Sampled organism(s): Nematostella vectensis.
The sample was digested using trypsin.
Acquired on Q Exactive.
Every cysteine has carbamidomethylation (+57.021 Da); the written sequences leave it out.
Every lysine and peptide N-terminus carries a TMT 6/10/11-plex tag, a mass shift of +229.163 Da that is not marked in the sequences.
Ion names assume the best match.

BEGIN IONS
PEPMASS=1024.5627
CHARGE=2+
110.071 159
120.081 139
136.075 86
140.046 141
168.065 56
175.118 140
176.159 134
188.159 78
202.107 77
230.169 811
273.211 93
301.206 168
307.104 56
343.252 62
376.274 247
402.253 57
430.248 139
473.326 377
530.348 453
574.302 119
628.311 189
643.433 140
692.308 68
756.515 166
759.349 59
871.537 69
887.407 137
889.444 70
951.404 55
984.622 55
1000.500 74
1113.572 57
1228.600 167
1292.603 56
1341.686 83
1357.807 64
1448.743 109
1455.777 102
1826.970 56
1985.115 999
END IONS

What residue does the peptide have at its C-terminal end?
Lysine (K).

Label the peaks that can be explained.
cleaved tag 230.169, a1 273.211, b1 301.206, y1 376.274, a2 402.253, b2 430.248, y2 473.326, y3 530.348, b4-CH4SO 628.311, y4 643.433, b4 692.308, y5 756.515, b5-CH4SO 759.349, y6 871.537, b6-CH4SO 887.407, b6 951.404, y7 984.622, b8-CH4SO 1113.572, b9-CH4SO 1228.600, b9 1292.603, b10-CH4SO 1341.686

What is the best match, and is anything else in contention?
AEM[+15.9949]DMQILDLLGPK - 0.95

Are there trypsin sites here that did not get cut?
Zero missed sites.

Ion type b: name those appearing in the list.
b1, b2, b4, b6 and b9.

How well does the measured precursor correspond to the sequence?
The calculated m/z is 1024.5622, so the error is +0.4 ppm.

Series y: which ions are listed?
y1, y2, y3, y4, y5, y6 and y7.